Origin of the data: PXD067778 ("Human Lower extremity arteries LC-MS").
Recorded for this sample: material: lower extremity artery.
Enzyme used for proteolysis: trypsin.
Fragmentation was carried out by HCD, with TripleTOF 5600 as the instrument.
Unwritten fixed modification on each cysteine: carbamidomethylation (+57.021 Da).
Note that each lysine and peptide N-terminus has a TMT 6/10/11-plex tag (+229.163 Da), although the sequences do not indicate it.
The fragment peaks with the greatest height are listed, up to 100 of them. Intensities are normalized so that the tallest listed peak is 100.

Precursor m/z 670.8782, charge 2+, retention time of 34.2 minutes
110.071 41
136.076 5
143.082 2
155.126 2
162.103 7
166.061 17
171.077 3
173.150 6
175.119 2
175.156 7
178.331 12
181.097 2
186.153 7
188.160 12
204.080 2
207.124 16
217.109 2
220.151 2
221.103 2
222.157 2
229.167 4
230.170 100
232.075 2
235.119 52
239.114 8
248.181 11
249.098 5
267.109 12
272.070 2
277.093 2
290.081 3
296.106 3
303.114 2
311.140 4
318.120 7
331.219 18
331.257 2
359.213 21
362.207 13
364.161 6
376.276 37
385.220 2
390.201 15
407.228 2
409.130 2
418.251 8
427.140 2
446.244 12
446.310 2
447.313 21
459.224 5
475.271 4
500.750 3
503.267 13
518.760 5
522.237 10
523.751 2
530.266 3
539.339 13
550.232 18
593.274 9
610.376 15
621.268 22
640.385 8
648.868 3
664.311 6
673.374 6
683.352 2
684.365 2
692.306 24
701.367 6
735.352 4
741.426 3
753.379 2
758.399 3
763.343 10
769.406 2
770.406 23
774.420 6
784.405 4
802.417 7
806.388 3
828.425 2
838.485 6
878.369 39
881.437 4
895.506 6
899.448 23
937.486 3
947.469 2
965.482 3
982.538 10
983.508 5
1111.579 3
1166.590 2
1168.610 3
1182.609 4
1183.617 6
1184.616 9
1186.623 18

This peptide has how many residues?
Number of residues: 8.

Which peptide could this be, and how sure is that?
ESGPTTYK, 99%

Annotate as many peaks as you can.
230.170  whole tag
376.276  y1+
359.213  b1+
331.219  a1+
503.267  b3+
539.339  y2+
446.244  b2+
982.538  y7+
640.385  y3+
418.251  a2+
802.417  b6+
701.367  b5+
838.485  y5+
673.374  a5+
774.420  a6+
895.506  y6+
136.076  imm Y
784.405  b6-H2O+
475.271  a3+
965.482  b7+
937.486  a7+
741.426  y4+
683.352  b5-H2O+
947.469  b7-H2O+